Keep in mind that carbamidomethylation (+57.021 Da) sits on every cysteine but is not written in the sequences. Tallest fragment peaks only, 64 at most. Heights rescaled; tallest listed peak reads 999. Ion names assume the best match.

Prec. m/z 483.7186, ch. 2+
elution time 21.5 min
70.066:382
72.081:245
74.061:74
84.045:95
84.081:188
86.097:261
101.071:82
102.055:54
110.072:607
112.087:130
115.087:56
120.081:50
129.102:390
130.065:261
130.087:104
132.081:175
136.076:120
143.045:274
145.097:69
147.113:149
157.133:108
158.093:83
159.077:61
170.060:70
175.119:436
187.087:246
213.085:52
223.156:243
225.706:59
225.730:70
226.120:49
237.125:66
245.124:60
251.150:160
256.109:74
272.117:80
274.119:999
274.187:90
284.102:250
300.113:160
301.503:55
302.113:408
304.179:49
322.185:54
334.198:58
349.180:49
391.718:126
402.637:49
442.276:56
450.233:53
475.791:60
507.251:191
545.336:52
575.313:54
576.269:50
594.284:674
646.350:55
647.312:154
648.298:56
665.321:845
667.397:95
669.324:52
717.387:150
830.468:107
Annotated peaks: y1 +R at 175.119; y3 +SS at 349.180; y4 +T at 450.233; y5 +G at 507.251; y6 +S at 594.284; y7 +A at 665.321; b2 +DW at 302.113; y1-NH3 at 158.093; y2-NH3 at 245.124; y6-H2O at 576.269; y7-H2O at 647.312; y7-NH3 at 648.298; b2-H2O at 284.102; a2 at 274.119; int. AS at 159.077; immonium T at 74.061; immonium R-NH3 at 112.087
Suggested sequence: DWASGTSSR
Certainty: confident, 99%
Theoretical neutral mass: 965.4203 Da; Explained intensity: 43%; Taxon: Streptomyces peucetius

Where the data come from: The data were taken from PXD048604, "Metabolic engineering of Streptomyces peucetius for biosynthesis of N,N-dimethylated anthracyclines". Source species: Streptomyces peucetius subsp. caesius. Peptides were produced with trypsin as the protease. Peptides were fragmented with HCD and the spectra were recorded on Q Exactive HF.